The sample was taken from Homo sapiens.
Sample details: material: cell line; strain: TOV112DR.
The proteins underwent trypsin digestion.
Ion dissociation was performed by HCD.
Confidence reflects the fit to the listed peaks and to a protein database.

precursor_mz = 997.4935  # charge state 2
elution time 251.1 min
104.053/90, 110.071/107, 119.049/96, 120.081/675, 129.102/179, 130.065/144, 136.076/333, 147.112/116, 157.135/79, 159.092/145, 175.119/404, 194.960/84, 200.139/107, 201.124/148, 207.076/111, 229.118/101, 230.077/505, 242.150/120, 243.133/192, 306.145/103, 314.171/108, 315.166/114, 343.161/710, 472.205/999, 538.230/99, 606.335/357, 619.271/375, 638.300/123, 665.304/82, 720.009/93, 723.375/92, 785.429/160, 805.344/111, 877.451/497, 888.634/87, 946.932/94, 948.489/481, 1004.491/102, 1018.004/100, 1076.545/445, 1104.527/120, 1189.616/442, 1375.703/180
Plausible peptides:
* [Carbamyl]-DALEFWLQAGVDGFQVR - 99%
Elemental formula: C91H132N24O27 | Source protein: Amino acid transporter heavy chain SLC3A2 (SLC3A2, P08195) | Residues: 332-348 | Protein's organism: Homo sapiens | Measured neutral mass: 1992.972 Da | Order taken from the database: D1-A2, G10-D12, G13-V16
Labelled peaks: imm F (120.081) | imm W (159.092) | y1 (175.119) | b2 (230.077) | int. LQ (242.150) | int. LE (243.133) | int. ALE (314.171) | a3 (315.166) | b3 (343.161) | b4 (472.205) | y5 (606.335) | b5 (619.271) | b6 (805.344) | y8 (877.451) | y9 (948.489) | y10 (1076.545) | y12 (1375.703)